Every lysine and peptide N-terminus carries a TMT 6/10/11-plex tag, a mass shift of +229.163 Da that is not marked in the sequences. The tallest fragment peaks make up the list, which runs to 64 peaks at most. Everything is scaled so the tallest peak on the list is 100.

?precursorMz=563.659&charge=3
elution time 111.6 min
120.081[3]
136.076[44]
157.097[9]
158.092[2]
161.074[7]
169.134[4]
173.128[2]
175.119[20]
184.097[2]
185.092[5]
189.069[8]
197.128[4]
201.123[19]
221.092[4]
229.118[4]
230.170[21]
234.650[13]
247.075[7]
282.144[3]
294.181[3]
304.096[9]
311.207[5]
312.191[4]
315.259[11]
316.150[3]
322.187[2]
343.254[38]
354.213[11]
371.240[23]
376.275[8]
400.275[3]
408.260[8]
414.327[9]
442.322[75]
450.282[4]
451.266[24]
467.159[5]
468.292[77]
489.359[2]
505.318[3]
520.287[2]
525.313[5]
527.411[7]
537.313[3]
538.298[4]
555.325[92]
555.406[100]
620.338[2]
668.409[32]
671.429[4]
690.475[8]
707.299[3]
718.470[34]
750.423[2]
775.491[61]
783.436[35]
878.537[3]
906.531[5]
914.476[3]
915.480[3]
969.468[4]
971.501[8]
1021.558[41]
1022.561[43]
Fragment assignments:
* 175.119 = y1 +R
* 371.240 = y3 +PV
* 468.292 = y4 +P
* 234.650 = y4 2+
* 555.325 = y5 +S
* 668.409 = y6 +I
* 783.436 = y7 +D
* 914.476 = y8 +M
* 971.501 = y9 +G
* 343.254 = b1 +L
* 442.322 = b2 +V
* 555.406 = b3 +L
* 718.470 = b4 +Y
* 775.491 = b5 +G
* 906.531 = b6 +M
* 1021.558 = b7 +D
* 158.092 = y1-NH3
* 354.213 = y3-NH3
* 450.282 = y4-H2O
* 451.266 = y4-NH3
* 537.313 = y5-H2O
* 538.298 = y5-NH3
* 315.259 = a1
* 414.327 = a2
* 527.411 = a3
* 690.475 = a4
* 878.537 = a6
* 157.097 = int SP-CO
* 161.074 = int GM-CO
* 169.134 = int PV-CO
* 173.128 = int IS-CO
* 185.092 = int SP
* 189.069 = int GM
* 197.128 = int PV
* 201.123 = int IS
* 221.092 = int YG
* 229.118 = int DI
* 247.075 = int MD
* 282.144 = int SPP
* 294.181 = int PPV
* 304.096 = int GMD
* 316.150 = int DIS
* 467.159 = int YGMD
* 136.076 = immonium Y
* 230.170 = whole tag
* 915.480 = y8 13C
* 1022.561 = b7 13C
Top hit: LVLYGMDISPPVR, probability 99%
Modified residues: only the fixed ones | Elemental formula: C75[13C]4H130N17[15N]O20S | Bonds covered: 11 of 12 | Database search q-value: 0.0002 | Observed mass: 1687.955 Da

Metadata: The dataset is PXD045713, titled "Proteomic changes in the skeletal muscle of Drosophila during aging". In terms of species, the sample is from Drosophila melanogaster. Conditions of this sample: run type: fraction series; strain: w1118; material: thorax (skeletal muscle), male; mixed conditions: age 1 week and 8 weeks; fraction: 15. Proteins were cut into peptides with trypsin. Fragmentation by HCD; spectra measured on Orbitrap Fusion.